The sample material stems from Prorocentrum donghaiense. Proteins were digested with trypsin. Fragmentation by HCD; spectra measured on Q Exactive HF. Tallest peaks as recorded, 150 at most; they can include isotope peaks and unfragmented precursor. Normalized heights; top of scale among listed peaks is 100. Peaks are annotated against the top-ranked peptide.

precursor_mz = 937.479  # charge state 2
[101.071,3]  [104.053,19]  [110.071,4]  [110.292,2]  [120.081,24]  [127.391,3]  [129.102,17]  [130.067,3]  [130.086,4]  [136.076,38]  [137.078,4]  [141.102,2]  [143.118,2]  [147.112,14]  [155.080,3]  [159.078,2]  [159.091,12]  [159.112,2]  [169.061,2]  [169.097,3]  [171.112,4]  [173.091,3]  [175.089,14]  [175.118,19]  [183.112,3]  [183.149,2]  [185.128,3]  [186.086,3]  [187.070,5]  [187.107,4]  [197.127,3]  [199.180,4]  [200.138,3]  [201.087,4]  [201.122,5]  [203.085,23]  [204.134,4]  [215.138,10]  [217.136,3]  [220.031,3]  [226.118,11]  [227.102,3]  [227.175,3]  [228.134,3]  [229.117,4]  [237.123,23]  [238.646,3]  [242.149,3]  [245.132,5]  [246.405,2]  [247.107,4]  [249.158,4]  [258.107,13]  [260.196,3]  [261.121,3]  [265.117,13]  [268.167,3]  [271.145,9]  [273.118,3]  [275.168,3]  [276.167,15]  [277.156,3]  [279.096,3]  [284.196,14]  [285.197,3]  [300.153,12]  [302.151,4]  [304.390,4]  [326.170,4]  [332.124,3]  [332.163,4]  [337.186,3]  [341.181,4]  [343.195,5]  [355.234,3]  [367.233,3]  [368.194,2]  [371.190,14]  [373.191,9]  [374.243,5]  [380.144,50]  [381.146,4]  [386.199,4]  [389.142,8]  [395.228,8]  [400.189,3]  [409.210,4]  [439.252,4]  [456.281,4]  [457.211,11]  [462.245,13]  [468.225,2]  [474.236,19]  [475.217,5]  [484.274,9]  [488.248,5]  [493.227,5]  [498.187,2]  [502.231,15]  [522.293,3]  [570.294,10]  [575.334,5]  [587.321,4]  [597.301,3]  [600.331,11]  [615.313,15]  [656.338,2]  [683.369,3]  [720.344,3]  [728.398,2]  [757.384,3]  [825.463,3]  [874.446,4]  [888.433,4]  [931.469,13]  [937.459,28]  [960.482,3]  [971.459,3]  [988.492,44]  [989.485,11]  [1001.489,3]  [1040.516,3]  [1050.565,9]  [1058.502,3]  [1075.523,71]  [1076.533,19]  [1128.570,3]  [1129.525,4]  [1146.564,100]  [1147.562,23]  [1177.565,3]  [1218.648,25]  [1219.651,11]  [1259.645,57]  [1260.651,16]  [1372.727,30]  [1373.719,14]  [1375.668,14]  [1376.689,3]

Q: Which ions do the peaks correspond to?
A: y(1) +R 175.12, y(2) +T 276.17, y(3) +W 462.25, y(4) +L 575.33, y(7) +GNQ 874.45, y(8) +G 931.47, y(9) +G 988.49, y(10) +S 1075.52, y(11) +A 1146.56, y(12) +L 1259.65, y(13) +L 1372.73, b(2) +MA 203.09, b(3) +E 332.12, b(4) +G 389.14, b(5) +L 502.23, b(6) +L 615.31, b(7) +L 728.40, y(9)-17 971.46, y(10)-17 1058.50, y(11)-17 1129.53, b(6)-18 597.30, a(2) 175.09, a(5) 474.24, a(6) 587.32, int. GL-28 143.12, int. AS 159.08, int. EG-18 169.06, int. GL 171.11, int. AE-28 173.09, int. LA 185.13, int. EG 187.07, int. LL-28 199.18, int. AE 201.09, int. LL 227.18, int. QL 242.15, int. AEG 258.11, int. ASGG 273.12, int. GLL 284.20, int. EGL 300.15, int. AEGL 371.19, immonium Q 101.07, immonium M 104.05, immonium W 159.09, int. GLL isotope 285.20, y(10) isotope 1076.53, y(11) isotope 1147.56, y(12) isotope 1260.65, y(13) isotope 1373.72

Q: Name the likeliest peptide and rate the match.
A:
1) MAEGLLLASGGGNQLWTR (99%)

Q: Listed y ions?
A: y1, y2, y3, y4, y7, y8, y9, y10, y11, y12 and y13.

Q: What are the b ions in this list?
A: b2, b3, b4, b5, b6 and b7.

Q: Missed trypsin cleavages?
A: No missed sites.